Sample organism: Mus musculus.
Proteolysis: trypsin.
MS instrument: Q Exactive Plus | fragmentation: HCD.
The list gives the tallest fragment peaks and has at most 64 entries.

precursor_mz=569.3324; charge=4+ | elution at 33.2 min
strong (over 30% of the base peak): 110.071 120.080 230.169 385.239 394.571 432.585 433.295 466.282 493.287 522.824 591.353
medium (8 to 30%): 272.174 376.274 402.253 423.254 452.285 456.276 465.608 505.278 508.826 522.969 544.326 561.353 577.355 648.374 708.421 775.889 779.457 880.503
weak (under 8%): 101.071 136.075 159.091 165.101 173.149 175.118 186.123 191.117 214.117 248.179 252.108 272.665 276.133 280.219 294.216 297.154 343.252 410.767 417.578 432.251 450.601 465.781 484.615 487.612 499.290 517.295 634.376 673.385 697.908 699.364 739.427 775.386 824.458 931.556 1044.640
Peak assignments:
376.274: y1 +K[+229.1629]
433.295: y2 +G
561.353: y3 +Q
708.421: y4 +F
779.457: y5 +A
880.503: y6 +T
294.216: b1^2+ +[+229.1629]-K[+229.1629]
402.253: b3^2+ +SE
931.556: b4 +Q
466.282: b4^2+
1044.640: b5 +L
522.824: b5^2+
591.353: b6^2+ +H
394.571: b6^3+
648.374: b7^2+ +N
432.585: b7^3+
697.908: b8^2+ +V
465.608: b8^3+
499.290: b9^3+ +T
522.969: b10^3+ +A
544.326: y3-17
272.665: y3-17^2+
739.427: b9-18^2+
186.123: int. NV-28
214.117: int. NV
252.108: int. HN
276.133: int. FQ
101.071: Q immonium
110.071: H immonium
120.080: F immonium
230.169: cleaved tag
Proposed sequence: [+229.1629]-K[+229.1629]SEQLHNVTAFQGK[+229.1629]
Chance of being right: 0.99
Other candidates: none found
Modified residues: a TMT 6/10/11-plex tag on the N-terminus, a TMT 6/10/11-plex tag on K1 and a TMT 6/10/11-plex tag on K14
Formula: C93[13C]12H171N24[15N]3O28
Bond coverage: 12 of 13
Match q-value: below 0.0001
Source protein: Deubiquitinating protein VCPIP1 (Vcpip1, Q8CDG3)
Position in protein: 1014-1027
Observed mass: 2273.300 Da
Order taken from the database: S2-E3